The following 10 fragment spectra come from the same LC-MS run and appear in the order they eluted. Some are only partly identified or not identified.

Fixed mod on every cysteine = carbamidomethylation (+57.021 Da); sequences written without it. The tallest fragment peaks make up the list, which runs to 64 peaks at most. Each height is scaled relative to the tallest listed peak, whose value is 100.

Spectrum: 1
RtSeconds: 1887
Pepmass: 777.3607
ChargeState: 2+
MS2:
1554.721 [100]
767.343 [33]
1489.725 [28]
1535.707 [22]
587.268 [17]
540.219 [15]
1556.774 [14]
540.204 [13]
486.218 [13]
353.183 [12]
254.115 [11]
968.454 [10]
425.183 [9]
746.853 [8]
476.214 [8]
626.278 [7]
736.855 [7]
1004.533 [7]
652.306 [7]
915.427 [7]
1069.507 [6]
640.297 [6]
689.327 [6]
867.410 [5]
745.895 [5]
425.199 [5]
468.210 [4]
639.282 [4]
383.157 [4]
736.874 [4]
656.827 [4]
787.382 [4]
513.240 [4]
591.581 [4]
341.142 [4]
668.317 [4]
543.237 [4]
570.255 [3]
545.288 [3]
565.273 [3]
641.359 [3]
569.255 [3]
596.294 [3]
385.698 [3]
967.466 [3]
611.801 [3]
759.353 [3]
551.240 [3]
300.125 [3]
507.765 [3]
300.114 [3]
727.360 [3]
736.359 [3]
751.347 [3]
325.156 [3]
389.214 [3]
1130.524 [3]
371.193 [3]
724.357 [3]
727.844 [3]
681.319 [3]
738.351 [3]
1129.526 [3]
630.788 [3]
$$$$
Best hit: unidentified

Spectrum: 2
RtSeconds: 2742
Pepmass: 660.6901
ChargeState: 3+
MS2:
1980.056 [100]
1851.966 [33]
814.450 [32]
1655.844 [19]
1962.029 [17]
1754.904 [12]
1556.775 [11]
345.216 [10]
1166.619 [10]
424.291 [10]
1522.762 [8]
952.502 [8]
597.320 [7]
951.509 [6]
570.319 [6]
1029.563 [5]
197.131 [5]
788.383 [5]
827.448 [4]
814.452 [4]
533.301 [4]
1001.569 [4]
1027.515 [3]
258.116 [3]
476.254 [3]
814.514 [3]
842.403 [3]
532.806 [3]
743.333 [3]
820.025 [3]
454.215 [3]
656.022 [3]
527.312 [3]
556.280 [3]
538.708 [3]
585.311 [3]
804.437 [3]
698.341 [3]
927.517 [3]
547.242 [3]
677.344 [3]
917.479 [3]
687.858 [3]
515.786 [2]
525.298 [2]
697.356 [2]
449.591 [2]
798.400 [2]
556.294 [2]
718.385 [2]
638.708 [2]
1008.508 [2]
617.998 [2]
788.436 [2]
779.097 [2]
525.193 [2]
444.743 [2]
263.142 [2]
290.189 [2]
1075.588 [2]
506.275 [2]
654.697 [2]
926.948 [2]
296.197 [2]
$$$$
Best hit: KPVVFTS[+27.9949]EIHPVCLPTK
P(correct): 0.60
Could also be: KPVVFT[+27.9949]SEIHPVCLPTK (confidence 0.30)
The site of the modification is ambiguous.
Explained peaks (best match): 296.197 int(PVV); 345.216 y3; 424.291 b4; 476.254 y8^2+; 506.275 b9-H2O^2+; 532.806 y9^2+; 597.320 y10^2+; 617.998 y16^3+; 654.697 p-H2O^3+; 814.450 y7; 917.479 b16^2+; 951.509 y8; 1001.569 a9; 1029.563 b9; 1166.619 b10; 1522.762 b13; 1556.775 y13; 1655.844 y14; 1754.904 y15; 1851.966 y16; 1980.056 p

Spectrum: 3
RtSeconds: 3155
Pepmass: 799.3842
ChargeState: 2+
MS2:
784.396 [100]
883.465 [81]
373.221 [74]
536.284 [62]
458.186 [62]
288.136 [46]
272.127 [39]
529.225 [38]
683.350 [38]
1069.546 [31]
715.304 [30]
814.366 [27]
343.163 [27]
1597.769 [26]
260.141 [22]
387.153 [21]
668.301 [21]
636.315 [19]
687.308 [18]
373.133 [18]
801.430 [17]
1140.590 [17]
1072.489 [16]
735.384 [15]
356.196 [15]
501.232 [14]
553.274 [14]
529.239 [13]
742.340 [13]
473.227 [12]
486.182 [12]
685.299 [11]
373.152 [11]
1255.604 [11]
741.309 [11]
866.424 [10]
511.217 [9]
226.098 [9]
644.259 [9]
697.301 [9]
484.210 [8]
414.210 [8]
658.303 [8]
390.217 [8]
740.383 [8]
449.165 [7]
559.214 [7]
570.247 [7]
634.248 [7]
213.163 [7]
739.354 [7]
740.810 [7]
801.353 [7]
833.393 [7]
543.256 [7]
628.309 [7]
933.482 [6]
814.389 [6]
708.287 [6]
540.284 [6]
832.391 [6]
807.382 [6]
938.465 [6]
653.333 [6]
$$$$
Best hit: [+27.9949]-ADKDAWVTFYPTR
P(correct): 0.85
Explained peaks: 343.163 b3; 356.196 y3-NH3; 373.152 int(DAW); 373.221 y3; 458.186 b4; 501.232 a5; 511.217 b5-H2O; 529.225 b5; 536.284 y4; 628.309 y10^2+; 683.350 y5; 687.308 a6; 697.301 b6-H2O; 715.304 b6; 784.396 y6; 814.366 b7; 866.424 y7-NH3; 883.465 y7; 1069.546 y8; 1140.590 y9; 1255.604 y10; 1597.769 p

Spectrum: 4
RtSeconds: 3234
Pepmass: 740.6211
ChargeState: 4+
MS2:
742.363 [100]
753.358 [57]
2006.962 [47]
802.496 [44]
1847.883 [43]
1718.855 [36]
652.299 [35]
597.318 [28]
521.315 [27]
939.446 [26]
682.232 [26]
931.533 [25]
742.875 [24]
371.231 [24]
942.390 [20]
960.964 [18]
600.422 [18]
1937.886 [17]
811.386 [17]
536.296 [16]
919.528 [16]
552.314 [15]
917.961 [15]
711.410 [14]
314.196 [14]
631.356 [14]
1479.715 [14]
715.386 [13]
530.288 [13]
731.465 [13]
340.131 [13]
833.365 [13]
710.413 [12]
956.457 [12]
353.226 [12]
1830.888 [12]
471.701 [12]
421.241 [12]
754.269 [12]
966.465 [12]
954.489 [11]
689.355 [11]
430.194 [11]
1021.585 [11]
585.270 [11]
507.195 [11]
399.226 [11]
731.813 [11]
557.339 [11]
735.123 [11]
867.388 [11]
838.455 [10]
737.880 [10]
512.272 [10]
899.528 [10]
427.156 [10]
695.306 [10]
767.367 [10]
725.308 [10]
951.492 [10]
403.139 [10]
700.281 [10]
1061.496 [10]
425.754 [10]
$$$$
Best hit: unknown

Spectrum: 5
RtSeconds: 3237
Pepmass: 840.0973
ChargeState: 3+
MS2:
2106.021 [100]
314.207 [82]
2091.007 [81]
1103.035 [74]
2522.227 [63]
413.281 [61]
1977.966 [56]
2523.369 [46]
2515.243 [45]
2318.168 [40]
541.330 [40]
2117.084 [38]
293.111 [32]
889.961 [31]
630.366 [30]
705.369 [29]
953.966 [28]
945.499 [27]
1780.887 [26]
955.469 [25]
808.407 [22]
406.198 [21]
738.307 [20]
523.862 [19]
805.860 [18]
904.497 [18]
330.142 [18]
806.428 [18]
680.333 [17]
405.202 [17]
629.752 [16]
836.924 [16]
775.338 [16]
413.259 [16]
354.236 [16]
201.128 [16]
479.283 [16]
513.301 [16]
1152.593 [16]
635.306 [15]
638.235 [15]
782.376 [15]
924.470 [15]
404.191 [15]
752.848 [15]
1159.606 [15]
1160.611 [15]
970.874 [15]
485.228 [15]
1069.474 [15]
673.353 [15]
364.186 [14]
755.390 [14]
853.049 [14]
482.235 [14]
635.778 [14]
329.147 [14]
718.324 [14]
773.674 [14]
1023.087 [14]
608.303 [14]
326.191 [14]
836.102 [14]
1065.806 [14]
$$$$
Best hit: SLLVQAEGTE[+14.0157]KTETNSWLLCPK
P(correct): 0.10
Could also be: SLLVQAEGTEKTE[+14.0157]TNSWLLCPK (confidence 0.10); SLLVQAE[+14.0157]GTEKTETNSWLLCPK (confidence 0.10)
The site of the modification is ambiguous.
Explained peaks (best match): 314.207 b3; 329.147 int(QAE); 404.191 y3; 413.281 b4; 541.330 b5; 630.366 y5; 808.407 b15^2+; 953.966 y16^2+; 1103.035 y19^2+; 1159.606 y20^2+; 1977.966 y17; 2106.021 y18; 2318.168 y20

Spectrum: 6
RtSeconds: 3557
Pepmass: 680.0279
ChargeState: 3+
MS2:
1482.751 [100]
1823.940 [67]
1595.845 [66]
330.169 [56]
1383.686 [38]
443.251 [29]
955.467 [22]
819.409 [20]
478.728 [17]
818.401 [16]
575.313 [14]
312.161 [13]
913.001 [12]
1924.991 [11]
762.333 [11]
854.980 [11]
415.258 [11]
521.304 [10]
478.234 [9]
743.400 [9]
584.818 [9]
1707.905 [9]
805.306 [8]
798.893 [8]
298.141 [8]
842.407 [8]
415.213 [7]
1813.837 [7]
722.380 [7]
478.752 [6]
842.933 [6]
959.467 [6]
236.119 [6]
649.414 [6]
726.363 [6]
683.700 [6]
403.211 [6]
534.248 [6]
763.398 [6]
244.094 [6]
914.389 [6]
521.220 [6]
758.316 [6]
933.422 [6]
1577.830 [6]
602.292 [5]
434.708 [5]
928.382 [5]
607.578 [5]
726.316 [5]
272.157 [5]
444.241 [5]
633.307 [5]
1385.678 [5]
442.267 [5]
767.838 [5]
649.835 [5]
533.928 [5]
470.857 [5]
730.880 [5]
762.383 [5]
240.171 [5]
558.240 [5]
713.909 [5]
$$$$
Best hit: not identified

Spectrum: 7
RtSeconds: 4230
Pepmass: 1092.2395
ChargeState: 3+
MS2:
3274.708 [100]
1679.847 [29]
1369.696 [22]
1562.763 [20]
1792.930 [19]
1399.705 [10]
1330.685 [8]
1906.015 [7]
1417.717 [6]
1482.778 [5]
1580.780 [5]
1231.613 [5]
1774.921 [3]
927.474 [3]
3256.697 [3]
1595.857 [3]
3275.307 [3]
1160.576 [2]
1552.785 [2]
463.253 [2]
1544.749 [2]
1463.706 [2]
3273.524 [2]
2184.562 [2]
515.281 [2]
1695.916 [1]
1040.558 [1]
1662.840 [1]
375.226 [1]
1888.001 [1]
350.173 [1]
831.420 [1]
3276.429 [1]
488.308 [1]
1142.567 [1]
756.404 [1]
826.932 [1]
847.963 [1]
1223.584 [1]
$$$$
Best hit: TTVNVDKDSSVAVSFVIVPMTLESQHIEVK as its M+2 isotope
P(correct): 0.50
Could also be: TTVNVDKDSSVAVSFVIVPMTLESQ[+0.9840]HIEVK as its M+1 isotope (confidence 0.10)
The extra dalton could be deamidation or an isotope peak.
Explained peaks (best match): 375.226 y3; 488.308 y4; 515.281 b5

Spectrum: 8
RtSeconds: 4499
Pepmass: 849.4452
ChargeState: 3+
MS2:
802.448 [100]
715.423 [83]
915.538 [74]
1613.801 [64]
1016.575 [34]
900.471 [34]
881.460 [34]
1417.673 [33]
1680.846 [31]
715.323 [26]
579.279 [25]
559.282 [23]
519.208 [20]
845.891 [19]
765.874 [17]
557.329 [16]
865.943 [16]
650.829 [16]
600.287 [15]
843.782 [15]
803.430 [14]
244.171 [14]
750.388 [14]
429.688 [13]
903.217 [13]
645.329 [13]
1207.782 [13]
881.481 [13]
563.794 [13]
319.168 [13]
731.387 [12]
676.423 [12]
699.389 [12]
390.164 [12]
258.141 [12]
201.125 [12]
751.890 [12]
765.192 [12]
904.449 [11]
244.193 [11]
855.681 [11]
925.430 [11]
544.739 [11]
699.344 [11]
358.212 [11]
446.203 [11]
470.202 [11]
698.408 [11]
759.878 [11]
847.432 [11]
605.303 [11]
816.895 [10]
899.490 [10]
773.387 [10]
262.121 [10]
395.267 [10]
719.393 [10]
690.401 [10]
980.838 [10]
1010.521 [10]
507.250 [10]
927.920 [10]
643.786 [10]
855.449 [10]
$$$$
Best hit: MAHLFVSLPQ[+0.9840]YEITISPFNLPK
P(correct): 0.75
Could also be: MAHLFVSLPQYEITISPFNLPK as its M+1 isotope (confidence 0.10)
The extra dalton could be deamidation or an isotope peak.
Explained peaks (best match): 201.125 int(SL); 262.121 int(FN); 358.212 y6^2+; 446.203 int(SPFN); 507.250 int(YEIT); 519.208 int(PQ[+0.9840]YE); 600.287 b5; 715.423 y6; 765.874 b13^2+; 802.448 y7; 843.782 p-NH3^3+; 881.460 b8-H2O; 899.490 b8; 915.538 y8; 1016.575 y9; 1417.673 b12; 1613.801 b14-H2O

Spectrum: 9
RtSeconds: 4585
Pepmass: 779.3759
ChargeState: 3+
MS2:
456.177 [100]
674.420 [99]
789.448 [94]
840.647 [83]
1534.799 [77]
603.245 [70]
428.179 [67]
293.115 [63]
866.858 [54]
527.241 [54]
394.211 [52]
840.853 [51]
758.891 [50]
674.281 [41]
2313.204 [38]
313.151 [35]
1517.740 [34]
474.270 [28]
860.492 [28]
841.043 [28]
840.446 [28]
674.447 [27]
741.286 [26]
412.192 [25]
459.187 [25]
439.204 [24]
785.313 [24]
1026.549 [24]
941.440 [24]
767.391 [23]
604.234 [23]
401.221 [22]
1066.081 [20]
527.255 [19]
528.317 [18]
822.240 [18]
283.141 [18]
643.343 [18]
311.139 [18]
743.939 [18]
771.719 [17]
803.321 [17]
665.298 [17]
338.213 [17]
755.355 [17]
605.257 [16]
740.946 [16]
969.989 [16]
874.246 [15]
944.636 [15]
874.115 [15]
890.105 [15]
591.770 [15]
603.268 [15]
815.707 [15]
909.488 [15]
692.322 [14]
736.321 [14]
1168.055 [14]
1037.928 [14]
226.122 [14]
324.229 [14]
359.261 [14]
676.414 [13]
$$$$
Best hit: [+27.9949]-TYYFAEPQSVDFADPAFLVK
P(correct): 0.40
Explained peaks: 293.115 b2; 313.151 int(PQS); 359.261 y3; 428.179 a3; 456.177 b3; 527.241 int(PQSVD); 528.317 int(PAFLV); 603.245 b4; 674.281 b5; 674.420 y6; 758.891 y14-NH3^2+; 767.391 y14^2+; 785.313 b6-H2O; 789.448 y7; 803.321 b6; 860.492 y8

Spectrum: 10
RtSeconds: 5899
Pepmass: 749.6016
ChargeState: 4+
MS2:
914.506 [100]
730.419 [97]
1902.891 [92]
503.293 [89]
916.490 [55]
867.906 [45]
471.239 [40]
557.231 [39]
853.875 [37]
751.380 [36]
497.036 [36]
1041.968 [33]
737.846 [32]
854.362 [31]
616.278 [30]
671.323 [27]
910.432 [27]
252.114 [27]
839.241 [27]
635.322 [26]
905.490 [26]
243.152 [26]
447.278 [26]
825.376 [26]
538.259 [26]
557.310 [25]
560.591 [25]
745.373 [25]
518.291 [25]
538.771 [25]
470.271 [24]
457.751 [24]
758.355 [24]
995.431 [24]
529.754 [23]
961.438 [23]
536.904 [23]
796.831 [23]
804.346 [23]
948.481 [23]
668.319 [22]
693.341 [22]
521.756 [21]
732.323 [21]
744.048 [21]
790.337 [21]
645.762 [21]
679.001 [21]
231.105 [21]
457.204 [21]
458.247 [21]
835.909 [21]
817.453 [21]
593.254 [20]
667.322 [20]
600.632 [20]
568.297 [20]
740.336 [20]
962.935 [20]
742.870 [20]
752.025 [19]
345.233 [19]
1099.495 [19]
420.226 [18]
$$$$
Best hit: HNHGFMWNEHLGFVLTCPSNLGTGLR as its M+1 isotope
P(correct): 0.55
Explained peaks: 252.114 b2; 457.751 y9^2+; 503.293 y5; 593.254 b5; 645.762 b10^2+; 730.419 y7; 804.346 b13^2+; 817.453 y8; 853.875 b14^2+; 910.432 b15^2+; 914.506 y9; 1902.891 b16-H2O

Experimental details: The study characterises the host–parasite interface between Ligula intestinalis plerocercoids and their fish host, the common bream. Proteomes of tegumental washes from the parasite surface and of body cavity washes from infected and uninfected bream were compared, with each sample run in duplicate. Sample conditions: extract: PBS wash with protease inhibitors. Proteolysis was carried out with trypsin. The mass spectrometer used for acquisition was timsTOF Pro.